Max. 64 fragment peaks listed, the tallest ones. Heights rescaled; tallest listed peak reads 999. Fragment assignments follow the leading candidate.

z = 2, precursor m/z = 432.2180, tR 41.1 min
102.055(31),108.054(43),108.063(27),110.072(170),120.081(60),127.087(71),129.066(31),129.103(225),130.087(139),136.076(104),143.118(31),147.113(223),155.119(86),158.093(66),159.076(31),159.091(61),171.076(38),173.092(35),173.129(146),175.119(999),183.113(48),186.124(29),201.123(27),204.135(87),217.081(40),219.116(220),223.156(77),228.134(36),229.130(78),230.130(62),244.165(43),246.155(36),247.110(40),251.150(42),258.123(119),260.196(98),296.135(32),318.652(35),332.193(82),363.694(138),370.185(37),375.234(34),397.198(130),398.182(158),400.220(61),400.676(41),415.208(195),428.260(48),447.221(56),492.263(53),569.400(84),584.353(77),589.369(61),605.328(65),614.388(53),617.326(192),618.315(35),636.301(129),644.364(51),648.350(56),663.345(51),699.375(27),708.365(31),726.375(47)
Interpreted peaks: 147.113 y1; 204.135 y2; 332.193 y4; 447.221 y5; 617.326 y7; 247.110 b2; 129.103 y1-H2O; 130.087 y1-NH3; 186.124 y2-H2O; 699.375 y8-NH3; 183.113 b2-CH4SO; 219.116 a2; 400.220 precursor-CH4SO(2+)
Peptide matches: {"M[Oxidation]VGLDGAGK": "almost certain, 99%"}
Monoisotopic mass: 862.4219 Da
Neutral mass: 862.421 Da

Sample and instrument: Protease used: trypsin. Fragmented using HCD.